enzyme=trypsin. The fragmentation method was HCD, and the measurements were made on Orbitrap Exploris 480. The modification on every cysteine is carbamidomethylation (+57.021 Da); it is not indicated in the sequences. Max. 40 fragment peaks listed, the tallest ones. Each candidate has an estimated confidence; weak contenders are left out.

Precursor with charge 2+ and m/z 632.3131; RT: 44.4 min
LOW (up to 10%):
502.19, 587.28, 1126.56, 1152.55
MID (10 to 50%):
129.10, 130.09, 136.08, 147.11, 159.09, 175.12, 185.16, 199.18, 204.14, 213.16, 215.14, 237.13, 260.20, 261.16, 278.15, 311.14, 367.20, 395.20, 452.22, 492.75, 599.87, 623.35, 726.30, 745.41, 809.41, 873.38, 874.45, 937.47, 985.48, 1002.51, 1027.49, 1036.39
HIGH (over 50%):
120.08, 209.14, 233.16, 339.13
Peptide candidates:
#1 HVYDTWALMK | 0.95
Elemental formula: C59H86N14O15S | Bonds covered: 5 of 9 | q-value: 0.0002 | Measured neutral mass: 1262.612 Da | Residues the ladder does not order: Y3-A7
Identified fragments: 209.14 = a2 | 147.11 = y1 | 237.13 = b2 | 129.10 = y1-H2O | 1027.49 = y8 | 136.08 = imm. Y | 873.38 = b7 | 130.09 = y1-NH3 | 278.15 = y2 | 159.09 = imm. W | 1126.56 = y9